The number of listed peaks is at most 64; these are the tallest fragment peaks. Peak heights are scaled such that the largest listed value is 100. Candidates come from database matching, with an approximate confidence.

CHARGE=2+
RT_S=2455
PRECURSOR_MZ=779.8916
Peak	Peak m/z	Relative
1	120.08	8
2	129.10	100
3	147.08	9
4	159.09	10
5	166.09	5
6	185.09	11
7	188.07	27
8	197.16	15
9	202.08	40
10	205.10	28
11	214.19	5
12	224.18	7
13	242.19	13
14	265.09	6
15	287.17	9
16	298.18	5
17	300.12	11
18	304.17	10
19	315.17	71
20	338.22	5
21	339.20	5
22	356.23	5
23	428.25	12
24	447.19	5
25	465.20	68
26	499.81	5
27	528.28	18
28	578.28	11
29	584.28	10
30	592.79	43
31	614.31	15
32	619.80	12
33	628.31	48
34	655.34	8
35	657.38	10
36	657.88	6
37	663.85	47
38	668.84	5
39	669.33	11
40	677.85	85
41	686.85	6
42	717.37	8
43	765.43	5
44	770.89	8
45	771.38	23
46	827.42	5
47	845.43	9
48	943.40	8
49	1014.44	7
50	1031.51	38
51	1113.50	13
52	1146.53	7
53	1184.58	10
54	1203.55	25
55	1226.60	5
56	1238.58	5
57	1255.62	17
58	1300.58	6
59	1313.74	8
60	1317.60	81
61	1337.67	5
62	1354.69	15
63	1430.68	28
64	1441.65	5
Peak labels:
ion	m/z
y1 +W	205.10
y2 +V	304.17
y6	717.37
y7 +Q	845.43
y8 +W	1031.51
y9 +D	1146.53
y10 +G	1203.55
y11 +N	1317.60
y12 +I	1430.68
b2 +KI	242.19
b3 +N	356.23
b5 +GD	528.28
b10	1184.58
b10++	592.79
b11 +A	1255.62
b11++	628.31
b12 +V	1354.69
b12++	677.85
y7-H2O	827.42
y11-NH3	1300.58
b2-H2O	224.18
b3-H2O	338.22
b3-NH3	339.20
b10-NH3++	584.28
b11-NH3	1238.58
b11-NH3++	619.80
b12-NH3	1337.67
b12-H2O++	668.84
b12-NH3++	669.33
a2	214.19
parent-H2O++	770.89
parent-NH3++	771.38
imm(W)	159.09
Top candidate: KINGDWQRADAVW - 99%
Calculated mass: 1557.7688 Da
Matched intensity: 52%
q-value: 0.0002
Protein match: Leucine-rich PPR motif-containing protein, mitochondrial (LRPPRC, P42704)
Protein's organism: Homo sapiens
Neutral mass: 1557.769 Da

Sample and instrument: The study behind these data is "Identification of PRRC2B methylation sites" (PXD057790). Sample from Homo sapiens. Sample conditions: strain: HEK 293T; extract: chymotrypsin digest. Protease used: chymotrypsin. Mass spectrometer: Q Exactive. Fragmentation method: HCD.